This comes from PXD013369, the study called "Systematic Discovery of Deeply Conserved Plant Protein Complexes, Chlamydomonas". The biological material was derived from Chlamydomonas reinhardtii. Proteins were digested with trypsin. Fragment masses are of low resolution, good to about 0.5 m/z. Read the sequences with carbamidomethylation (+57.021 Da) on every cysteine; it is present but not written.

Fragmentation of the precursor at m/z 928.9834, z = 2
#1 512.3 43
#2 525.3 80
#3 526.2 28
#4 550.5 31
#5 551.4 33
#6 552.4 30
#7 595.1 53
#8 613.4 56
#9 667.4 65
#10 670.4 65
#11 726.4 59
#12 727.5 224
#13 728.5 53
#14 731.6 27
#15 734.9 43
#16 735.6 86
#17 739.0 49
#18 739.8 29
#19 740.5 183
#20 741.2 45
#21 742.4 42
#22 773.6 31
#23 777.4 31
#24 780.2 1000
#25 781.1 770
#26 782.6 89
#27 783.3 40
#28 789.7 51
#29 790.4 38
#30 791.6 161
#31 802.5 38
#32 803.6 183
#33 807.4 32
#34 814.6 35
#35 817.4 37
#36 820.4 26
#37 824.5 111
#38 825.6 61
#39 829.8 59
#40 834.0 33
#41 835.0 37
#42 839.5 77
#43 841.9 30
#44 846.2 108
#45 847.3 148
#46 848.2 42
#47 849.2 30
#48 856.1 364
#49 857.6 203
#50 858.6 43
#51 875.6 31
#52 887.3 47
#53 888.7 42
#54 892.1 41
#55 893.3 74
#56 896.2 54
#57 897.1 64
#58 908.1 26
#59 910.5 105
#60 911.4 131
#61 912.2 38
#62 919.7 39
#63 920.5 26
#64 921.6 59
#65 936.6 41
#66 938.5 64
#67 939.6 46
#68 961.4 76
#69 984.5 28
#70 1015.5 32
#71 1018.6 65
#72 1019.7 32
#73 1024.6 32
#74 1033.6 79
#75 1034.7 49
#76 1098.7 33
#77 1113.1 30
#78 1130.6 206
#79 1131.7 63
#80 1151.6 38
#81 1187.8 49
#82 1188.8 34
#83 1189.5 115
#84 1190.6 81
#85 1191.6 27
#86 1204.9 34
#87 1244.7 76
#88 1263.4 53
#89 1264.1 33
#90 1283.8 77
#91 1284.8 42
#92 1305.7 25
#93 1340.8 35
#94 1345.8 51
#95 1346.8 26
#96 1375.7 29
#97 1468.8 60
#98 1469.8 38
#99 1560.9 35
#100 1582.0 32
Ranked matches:
1. RNAGLTGGPPPPPAGQLEQ, 99%
Modifications: none; Calculated monoisotopic mass: 1855.9541 Da; Explained intensity: 31%; Cleavages seen: 13 of 18; Protein: 6-phosphogluconate dehydrogenase (CHLRE_09g401997v5, A0A2K3DF25); Residues: 256-274; Organism: Chlamydomonas reinhardtii; Measured neutral mass: 1855.952 Da; Stretches of unproven order: R1-L5, P13-A14
Ion assignments:
* 742.4 = y7
* 839.5 = y8
* 936.6 = y9
* 1033.6 = y10
* 1130.6 = y11
* 1244.7 = y13
* 1345.8 = y14
* 512.3 = b5
* 613.4 = b6
* 670.4 = b7
* 727.5 = b8
* 824.5 = b9
* 921.6 = b10
* 1018.6 = b11
* 1283.8 = b14
* 1340.8 = b15
* 1468.8 = b16
* 1582.0 = b17
* 791.6 = b17^2
* 856.1 = b18^2
* 1015.5 = y10-H2O
* 807.4 = b9-NH3
* 1098.7 = b12-NH3
* 782.6 = b17-H2O^2
* 728.5 = b8 13C
* 825.6 = b9 13C
* 1019.7 = b11 13C
* 1034.7 = y10 13C
* 1131.7 = y11 13C
* 1284.8 = b14 13C
* 1346.8 = y14 13C
* 1469.8 = b16 13C